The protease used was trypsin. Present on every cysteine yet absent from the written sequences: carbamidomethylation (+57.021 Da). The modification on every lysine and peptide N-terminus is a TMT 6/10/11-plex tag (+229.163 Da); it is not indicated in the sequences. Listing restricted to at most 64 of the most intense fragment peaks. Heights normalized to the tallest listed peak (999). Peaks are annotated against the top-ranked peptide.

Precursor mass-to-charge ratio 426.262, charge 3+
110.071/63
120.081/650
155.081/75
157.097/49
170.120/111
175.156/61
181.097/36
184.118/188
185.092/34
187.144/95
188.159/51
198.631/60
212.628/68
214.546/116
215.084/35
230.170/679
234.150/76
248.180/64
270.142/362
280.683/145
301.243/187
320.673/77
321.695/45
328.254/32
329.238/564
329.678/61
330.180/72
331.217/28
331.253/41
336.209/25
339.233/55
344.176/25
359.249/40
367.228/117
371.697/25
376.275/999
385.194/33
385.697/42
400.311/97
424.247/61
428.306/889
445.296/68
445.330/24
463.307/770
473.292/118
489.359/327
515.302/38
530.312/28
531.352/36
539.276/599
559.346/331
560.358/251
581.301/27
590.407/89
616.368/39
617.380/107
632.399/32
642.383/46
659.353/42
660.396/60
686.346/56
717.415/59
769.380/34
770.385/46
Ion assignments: y1 +K at 376.275; y2 +S at 463.307; y3 +P at 560.358; y3++ at 280.683; y4 +G at 617.380; b1 +V at 329.238; b2 +V at 428.306; b3 +M at 559.346; b4 +T at 660.396; b5 +G at 717.415; y1-NH3 at 359.249; y2-H2O at 445.296; b4-H2O at 642.383; a1 at 301.243; a2 at 400.311; a3 at 531.352; a4 at 632.399; internal GP at 155.081; internal PS-CO at 157.097; internal PS at 185.092; tag ion at 230.170
Proposed sequence: VVMTGPSK
Assignment confidence: 0.99
Modifications: only the fixed ones
Explained intensity: 57%
Precursor neutral mass: 1275.764 Da
Stretches of unproven order: none